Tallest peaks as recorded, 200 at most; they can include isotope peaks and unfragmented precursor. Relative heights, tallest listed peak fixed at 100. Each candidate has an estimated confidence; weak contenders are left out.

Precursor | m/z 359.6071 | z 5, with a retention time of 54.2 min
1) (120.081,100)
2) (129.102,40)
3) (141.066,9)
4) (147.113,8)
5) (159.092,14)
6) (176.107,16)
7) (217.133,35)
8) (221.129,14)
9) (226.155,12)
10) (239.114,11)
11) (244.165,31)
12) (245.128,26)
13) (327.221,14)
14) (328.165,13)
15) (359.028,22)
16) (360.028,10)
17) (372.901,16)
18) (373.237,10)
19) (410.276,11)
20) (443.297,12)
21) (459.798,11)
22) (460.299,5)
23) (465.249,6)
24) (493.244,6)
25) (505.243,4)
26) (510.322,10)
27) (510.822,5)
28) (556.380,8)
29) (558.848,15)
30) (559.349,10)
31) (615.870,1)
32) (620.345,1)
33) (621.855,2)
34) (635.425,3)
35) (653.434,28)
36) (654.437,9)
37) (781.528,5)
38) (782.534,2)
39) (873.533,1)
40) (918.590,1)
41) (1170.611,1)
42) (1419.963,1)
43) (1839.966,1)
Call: FTPFANPTHKPLAKPK
How sure: confident
Molecular formula: C86H132N22O20
Share of listed intensity explained: 85%
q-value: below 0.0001
From protein: SWI/SNF-related matrix-associated actin-dependent regulator of chromatin subfamily A-like protein 1 (SMARCAL1, Q9NZC9)
Position in protein: 156-171
Species: Homo sapiens
Annotation: y1 147.113 | y2 244.165 | y4 443.297 | y5 556.380 | y6 653.434 | y6^2 327.221 | y7 781.528 | y8 918.590 | y8^2 459.798 | y9^2 510.322 | y10^2 558.848 | y10^3 372.901 | y11^2 615.870 | b4 493.244 | y1-18 129.102 | y2-18 226.155 | b3-18 328.165 | a2 221.129 | a4 465.249 | int(PF-28) 217.133 | int(TH) 239.114 | int(PF) 245.128 | int(KPLA) 410.276 | Imm-F 120.081 | y10^3 iso1 373.237 | y8^2 iso1 460.299 | y9^2 iso1 510.822 | y10^2 iso1 559.349 | y6 iso1 654.437 | y7 iso1 782.534

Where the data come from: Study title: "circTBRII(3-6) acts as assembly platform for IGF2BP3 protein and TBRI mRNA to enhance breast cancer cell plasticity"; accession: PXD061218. Sample: Homo sapiens. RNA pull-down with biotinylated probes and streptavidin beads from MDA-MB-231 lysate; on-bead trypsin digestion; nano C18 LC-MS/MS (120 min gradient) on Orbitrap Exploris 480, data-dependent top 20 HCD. Sample details: strain: MDA-MB-231; material: cell lysate; extract: RNA pull-down with biotinylated antisense probe, on-bead tryptic digest. Protease used: trypsin. Acquired on Orbitrap Exploris 480 with HCD.